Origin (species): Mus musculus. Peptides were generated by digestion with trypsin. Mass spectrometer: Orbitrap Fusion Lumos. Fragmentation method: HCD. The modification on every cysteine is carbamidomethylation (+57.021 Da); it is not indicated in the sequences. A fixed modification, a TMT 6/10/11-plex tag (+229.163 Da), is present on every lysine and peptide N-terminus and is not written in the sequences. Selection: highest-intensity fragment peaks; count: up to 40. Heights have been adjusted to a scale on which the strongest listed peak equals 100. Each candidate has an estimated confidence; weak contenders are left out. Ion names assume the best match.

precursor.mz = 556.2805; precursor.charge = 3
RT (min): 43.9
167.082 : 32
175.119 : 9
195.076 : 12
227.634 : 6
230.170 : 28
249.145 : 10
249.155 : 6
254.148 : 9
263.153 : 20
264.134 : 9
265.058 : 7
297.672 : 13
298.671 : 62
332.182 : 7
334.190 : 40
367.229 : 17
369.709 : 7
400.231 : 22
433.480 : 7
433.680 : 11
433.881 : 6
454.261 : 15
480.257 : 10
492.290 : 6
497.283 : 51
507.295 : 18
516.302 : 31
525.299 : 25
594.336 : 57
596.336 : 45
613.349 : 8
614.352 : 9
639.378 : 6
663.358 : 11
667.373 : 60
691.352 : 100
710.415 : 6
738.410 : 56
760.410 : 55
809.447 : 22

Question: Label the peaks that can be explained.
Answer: {"y1": 175.119, "y4": 400.231, "y5": 497.283, "y5++": 249.145, "y6": 594.336, "y6++": 297.672, "b1": 367.229, "b2": 454.261, "b2++": 227.634, "b3": 525.299, "b3++": 263.153, "b4": 596.336, "b4++": 298.671, "b5": 667.373, "b5++": 334.190, "b6": 738.410, "b6++": 369.709, "b7": 809.447, "y5-NH3": 480.257, "y7-H3PO4": 663.358, "y7-H3PO4++": 332.182, "y8-H3PO4": 760.410, "b3-H2O++": 254.148, "a5": 639.378, "a6": 710.415, "internal PS[+79.9663]": 265.058, "tag ion": 230.170}

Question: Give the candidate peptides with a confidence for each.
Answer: HSAAAAAPS[+79.9663]PPPAGR, 0.99

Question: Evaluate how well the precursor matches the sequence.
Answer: The error is +0.3 ppm, given a calculated m/z of 556.2803.